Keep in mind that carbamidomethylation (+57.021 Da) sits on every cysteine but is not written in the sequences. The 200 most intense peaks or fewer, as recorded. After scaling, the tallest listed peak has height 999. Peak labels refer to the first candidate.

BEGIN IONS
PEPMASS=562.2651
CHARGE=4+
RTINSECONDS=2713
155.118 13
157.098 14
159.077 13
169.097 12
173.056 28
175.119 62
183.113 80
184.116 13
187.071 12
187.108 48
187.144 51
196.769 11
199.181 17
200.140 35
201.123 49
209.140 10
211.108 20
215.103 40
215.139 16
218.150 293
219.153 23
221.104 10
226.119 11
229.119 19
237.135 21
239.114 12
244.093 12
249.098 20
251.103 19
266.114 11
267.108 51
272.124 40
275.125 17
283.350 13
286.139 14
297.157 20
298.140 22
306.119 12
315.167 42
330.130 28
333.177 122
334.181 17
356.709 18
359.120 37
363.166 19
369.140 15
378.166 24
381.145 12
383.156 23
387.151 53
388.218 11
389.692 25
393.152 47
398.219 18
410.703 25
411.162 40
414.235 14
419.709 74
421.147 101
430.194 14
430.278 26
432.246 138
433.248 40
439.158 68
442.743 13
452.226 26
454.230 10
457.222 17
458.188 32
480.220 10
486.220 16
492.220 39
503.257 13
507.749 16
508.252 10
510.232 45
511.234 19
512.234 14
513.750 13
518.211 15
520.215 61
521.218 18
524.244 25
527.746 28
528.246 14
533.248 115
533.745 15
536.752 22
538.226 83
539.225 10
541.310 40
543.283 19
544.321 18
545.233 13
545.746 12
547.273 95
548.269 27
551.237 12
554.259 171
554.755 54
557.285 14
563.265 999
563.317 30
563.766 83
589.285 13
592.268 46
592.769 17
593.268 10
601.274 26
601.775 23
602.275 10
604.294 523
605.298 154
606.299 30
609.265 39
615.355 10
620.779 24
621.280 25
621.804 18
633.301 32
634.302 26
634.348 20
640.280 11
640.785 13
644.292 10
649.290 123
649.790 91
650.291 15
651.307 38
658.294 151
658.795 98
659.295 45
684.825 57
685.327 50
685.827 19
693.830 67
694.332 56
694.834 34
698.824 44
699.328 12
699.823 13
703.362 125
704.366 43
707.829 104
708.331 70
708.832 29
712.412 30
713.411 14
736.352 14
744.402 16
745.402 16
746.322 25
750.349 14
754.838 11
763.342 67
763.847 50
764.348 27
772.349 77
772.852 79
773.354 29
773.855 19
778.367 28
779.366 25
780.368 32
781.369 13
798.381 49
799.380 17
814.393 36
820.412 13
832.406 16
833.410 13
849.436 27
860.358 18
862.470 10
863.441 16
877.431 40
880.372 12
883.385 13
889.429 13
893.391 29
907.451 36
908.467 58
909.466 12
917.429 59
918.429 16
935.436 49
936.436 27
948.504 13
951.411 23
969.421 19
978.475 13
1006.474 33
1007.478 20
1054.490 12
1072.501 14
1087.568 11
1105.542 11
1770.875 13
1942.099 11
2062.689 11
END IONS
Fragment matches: y2 218.150, y3 333.177, y4 432.246, y5 547.273, y6 604.294, y7 703.362, y8 832.406, b2 187.071, b4 439.158, b5 538.226, b6 651.307, b7 798.381, b8 935.436, b9 1072.501, b9++ 536.752, b10++ 601.274, b12++ 658.294, b13++ 707.829, b14++ 772.349, y2-H2O 200.140, y2-NH3 201.123, y3-H2O 315.167, y4-H2O 414.235, y8-H2O 814.393, b4-H2O 421.147, b5-H2O 520.215, b6-H2O 633.301, b7-H2O 780.368, b8-H2O 917.429, b9-H2O 1054.490, b9-H2O++ 527.746, b10-H2O++ 592.268, b11-H2O++ 620.779, b12-H2O++ 649.290, b13-H2O++ 698.824, b14-H2O++ 763.342, a2 159.077, a4 411.162, a5 510.232, GV internal 157.098, GD internal 173.056, DV-CO internal 187.108, HV-CO internal 209.140, VE-H2O internal 211.108, DV internal 215.103, VE internal 229.119, HV internal 237.135, HE-CO internal 239.114, EGG internal 244.093, HE-H2O internal 249.098, HE internal 267.108, VGD internal 272.124, HH internal 275.125, GVE internal 286.139, DVD internal 330.130, GDVD internal 387.151, LFH internal 398.219, FHHE internal 551.237, y2 iso1 219.153, y3 iso1 334.181, y4 iso1 433.248, a5 iso1 511.234, b5-H2O iso1 521.218, b9-H2O++ iso1 528.246, b5 iso1 539.225, b10-H2O++ iso1 592.769, b10-H2O++ iso2 593.268, b10++ iso1 601.775, b10++ iso2 602.275, y6 iso1 605.298, y6 iso2 606.299, b11-H2O++ iso1 621.280, b6-H2O iso1 634.302, b12-H2O++ iso1 649.790, b12-H2O++ iso2 650.291, b12++ iso1 658.795, b12++ iso2 659.295, b13-H2O++ iso1 699.328, y7 iso1 704.366, b13++ iso1 708.331, b13++ iso2 708.832, b14-H2O++ iso1 763.847, b14-H2O++ iso2 764.348, b14++ iso1 772.852, b14++ iso2 773.354, b14++ iso3 773.855, b7-H2O iso1 781.369, b7 iso1 799.380, y8 iso1 833.410, b8-H2O iso1 918.429, b8 iso1 936.436
Candidate peptides:
#1 EGDHVLFHHEGGVEVGDVDAK - 99%
Elemental formula: C97H144N28O34
Calculated monoisotopic mass: 2245.0400 Da
Measured neutral mass: 2245.031 Da

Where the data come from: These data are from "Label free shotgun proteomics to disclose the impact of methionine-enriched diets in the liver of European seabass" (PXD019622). Material from Dicentrarchus labrax was analysed. The protease here was trypsin. Instrument | Q Exactive.